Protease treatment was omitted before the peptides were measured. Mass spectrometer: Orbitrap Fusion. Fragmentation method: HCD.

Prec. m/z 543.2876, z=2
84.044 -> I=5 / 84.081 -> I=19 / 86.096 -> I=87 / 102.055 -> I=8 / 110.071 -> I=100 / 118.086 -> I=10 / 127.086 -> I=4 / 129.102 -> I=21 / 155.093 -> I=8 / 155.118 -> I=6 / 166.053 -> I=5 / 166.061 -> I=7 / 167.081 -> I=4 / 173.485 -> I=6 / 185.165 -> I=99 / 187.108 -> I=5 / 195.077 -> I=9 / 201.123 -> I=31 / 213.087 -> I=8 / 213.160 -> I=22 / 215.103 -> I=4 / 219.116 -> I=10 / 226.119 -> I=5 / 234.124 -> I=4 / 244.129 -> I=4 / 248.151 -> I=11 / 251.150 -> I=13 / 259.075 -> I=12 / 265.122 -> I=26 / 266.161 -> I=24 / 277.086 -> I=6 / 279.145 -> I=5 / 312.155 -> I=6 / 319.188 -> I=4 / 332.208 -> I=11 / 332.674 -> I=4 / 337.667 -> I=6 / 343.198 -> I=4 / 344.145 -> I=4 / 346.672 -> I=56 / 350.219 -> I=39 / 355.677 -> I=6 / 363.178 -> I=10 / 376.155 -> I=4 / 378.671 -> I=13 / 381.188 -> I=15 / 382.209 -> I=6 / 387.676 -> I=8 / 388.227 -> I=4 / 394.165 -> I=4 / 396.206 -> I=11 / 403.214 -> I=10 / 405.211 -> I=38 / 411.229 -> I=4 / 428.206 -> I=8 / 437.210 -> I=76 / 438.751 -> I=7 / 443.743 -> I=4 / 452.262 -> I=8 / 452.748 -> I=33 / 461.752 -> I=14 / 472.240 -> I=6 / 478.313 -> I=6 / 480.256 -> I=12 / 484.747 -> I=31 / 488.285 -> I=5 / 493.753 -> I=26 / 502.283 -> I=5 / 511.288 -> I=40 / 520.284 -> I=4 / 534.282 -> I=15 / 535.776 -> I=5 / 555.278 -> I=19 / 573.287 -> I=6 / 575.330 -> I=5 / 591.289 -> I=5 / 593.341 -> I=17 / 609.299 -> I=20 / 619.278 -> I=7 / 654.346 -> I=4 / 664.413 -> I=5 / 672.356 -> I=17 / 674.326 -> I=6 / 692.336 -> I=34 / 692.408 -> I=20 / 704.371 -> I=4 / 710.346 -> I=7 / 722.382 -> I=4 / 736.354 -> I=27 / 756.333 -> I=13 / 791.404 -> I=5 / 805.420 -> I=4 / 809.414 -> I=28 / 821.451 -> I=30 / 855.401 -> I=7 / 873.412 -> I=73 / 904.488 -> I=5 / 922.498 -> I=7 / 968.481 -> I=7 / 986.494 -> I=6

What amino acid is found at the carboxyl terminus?
Residue: valine (V).

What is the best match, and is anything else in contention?
#1 VIHKDVEM[Oxidation]V	99%

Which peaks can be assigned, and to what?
{"y1": 118.086, "y2": 265.122, "y3": 394.165, "y6": 736.354, "y7": 873.412, "y7 2+": 437.210, "y8": 986.494, "y8 2+": 493.753, "b2": 213.160, "b3": 350.219, "b4": 478.313, "b5": 593.341, "b6": 692.408, "b7": 821.451, "b7 2+": 411.229, "b8": 968.481, "b8 2+": 484.747, "y2-CH4SO": 201.123, "y3-H2O": 376.155, "y6-CH4SO": 672.356, "y7-CH4SO": 809.414, "y7-H2O": 855.401, "y7-CH4SO 2+": 405.211, "y7-H2O 2+": 428.206, "y8-CH4SO": 922.498, "y8-CH4SO 2+": 461.752, "b3-H2O": 332.208, "b5-H2O": 575.330, "b8-CH4SO": 904.488, "a2": 185.165, "a6": 664.413, "precursor-CH4SO 2+": 511.288, "precursor-H2O 2+": 534.282, "DV-CO internal": 187.108, "DV internal": 215.103, "KD internal": 244.129, "IH internal": 251.150, "EM[Oxidation]-H2O internal": 259.075, "HK internal": 266.161, "EM[Oxidation] internal": 277.086, "KDV internal": 343.198, "DVE internal": 344.145, "HKD internal": 381.188, "KDVE internal": 472.240, "HKDV internal": 480.256, "imm. E-H2O": 84.044, "imm. K-NH3": 84.081, "imm. L/I": 86.096, "imm. E": 102.055, "imm. H": 110.071}

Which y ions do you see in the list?
y1, y2, y3, y6, y7 and y8.

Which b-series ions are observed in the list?
b2, b3, b4, b5, b6, b7 and b8.